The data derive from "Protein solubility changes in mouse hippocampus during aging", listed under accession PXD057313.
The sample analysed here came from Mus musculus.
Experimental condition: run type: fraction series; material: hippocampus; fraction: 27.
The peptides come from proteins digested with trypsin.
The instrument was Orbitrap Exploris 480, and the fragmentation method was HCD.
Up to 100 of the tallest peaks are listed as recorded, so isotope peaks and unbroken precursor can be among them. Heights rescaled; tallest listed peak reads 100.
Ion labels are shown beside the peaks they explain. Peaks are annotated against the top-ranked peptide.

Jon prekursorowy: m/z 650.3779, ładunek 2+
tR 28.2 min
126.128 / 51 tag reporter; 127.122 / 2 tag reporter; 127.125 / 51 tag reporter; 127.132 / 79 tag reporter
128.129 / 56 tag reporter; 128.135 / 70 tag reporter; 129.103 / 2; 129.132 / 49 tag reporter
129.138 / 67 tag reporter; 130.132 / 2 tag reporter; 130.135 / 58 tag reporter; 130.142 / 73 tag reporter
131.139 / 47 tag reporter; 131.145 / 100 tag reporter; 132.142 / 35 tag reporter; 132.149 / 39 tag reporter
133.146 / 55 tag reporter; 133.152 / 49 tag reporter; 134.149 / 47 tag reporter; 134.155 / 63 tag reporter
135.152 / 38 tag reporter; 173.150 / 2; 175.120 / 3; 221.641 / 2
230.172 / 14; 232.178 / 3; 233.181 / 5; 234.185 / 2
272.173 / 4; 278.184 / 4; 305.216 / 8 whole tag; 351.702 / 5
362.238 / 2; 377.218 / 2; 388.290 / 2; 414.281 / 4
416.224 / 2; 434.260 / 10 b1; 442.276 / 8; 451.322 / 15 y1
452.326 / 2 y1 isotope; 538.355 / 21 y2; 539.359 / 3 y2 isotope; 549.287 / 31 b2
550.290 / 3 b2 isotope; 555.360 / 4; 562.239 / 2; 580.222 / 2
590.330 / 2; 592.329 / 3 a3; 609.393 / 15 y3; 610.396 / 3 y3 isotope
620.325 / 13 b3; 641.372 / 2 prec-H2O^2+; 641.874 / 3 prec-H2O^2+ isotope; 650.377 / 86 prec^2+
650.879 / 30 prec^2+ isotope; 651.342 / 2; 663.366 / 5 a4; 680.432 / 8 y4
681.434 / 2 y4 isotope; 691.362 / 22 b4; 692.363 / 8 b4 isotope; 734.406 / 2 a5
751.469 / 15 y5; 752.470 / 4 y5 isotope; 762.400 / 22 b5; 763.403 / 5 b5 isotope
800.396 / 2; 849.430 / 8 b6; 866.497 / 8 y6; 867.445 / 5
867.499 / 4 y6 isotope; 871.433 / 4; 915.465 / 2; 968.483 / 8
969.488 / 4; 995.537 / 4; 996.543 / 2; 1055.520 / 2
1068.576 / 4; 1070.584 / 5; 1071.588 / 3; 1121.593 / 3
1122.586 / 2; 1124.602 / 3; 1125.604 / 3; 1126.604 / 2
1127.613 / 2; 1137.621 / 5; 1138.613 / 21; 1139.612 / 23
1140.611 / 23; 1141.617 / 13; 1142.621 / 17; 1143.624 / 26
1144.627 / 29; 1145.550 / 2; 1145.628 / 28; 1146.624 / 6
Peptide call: [TMTpro]-EDAAASK[TMTpro]
Confidence: 0.99
Could also be: none in contention
Protein's organism: Mus musculus | Measured neutral mass: 1298.741 Da